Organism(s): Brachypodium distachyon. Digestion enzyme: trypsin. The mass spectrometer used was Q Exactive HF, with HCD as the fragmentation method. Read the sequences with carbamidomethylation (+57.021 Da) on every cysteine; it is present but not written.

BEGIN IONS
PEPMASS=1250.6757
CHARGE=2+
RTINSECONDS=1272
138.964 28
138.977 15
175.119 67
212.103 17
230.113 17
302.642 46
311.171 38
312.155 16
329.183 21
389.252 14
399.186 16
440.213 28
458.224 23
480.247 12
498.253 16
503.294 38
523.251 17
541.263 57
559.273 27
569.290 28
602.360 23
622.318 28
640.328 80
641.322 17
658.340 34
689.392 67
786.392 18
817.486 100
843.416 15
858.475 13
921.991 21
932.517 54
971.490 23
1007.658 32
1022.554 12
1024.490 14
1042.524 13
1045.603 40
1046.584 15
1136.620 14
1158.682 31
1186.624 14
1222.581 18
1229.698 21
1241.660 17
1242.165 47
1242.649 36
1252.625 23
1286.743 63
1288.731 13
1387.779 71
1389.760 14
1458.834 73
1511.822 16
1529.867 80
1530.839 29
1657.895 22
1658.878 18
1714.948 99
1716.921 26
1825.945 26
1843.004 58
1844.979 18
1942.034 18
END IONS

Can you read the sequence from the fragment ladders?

The precursor sits at m/z 1250.6757 with charge 2+, so the neutral mass is 2499.337 Da.

y ions: C-terminus first, starting mass water plus a proton (19.018):
y1 175.119: +156.101 = R
y3 389.252: +214.133 = a gap that could be L/I + T
y4 503.294: +114.042 = N
y5 602.360: +99.066 = V
y6 689.392: +87.032 = S
y7 817.486: +128.094 = K
y8 932.517: +115.031 = D
y9 1045.603: +113.086 = L/I
y10 1158.682: +113.079 = L/I
y? 1286.743: +128.061 = a gap that could be Q, or A + G
y? 1387.779: +101.036 = T
y? 1458.834: +71.055 = A
y? 1529.867: +71.033 = A
y? 1714.948: +185.081 = a gap that could be A + N, or G + Q
y? 1843.004: +128.056 = Q
Remaining mass between the last y ion and MH+: 657.34 = an open gap

Here is the b series, read from the N-terminus and starting from a proton (1.007):
b? 230.113: +229.106 = a gap that could be Q + T
b? 329.183: +99.070 = V
b? 458.224: +129.041 = E
b? 559.273: +101.049 = T
b? 658.340: +99.067 = V
b? 786.392: +128.052 = Q
b? 843.416: +57.024 = G
b? 971.490: +128.074 = Q
b? 1042.524: +71.034 = A

That gives [229.106]VETVQGQAAT[128.061]LLDKSVN[214.133]R; these steps do not settle the rest. Read L as L or I.

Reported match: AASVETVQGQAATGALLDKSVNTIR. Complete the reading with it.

The gap of 229.106 is AAS, calculated 229.106.
The gap of 128.061 is GA, calculated 128.059.
The gap of 214.133 is TI, calculated 214.132.
The whole peptide comes to 2499.329 Da, against 2499.337 measured.

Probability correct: 99%
Peaks accounted for:
y1 175.12
b3-H2O 212.10
b3 230.11
b4-H2O 311.17
b4 329.18
y3 389.25
b5-H2O 440.21
b5 458.22
y4 503.29
b6-H2O 541.26
b6 559.27
y5 602.36
b7-H2O 640.33
b7 658.34
y6 689.39
b8 786.39
y7 817.49
b9 843.42
y18 2+ 921.99
y8 932.52
b10 971.49
b11-H2O 1024.49
b11 1042.52
y9 1045.60
y10 1158.68
y11 1229.70
prec-H2O 2+ 1241.66
prec-NH3 2+ 1242.17
y12 1286.74
y13 1387.78
y14 1458.83
y15 1529.87
y16 1657.90
y17 1714.95
y18-NH3 1825.95
y18 1843.00
y19 1942.03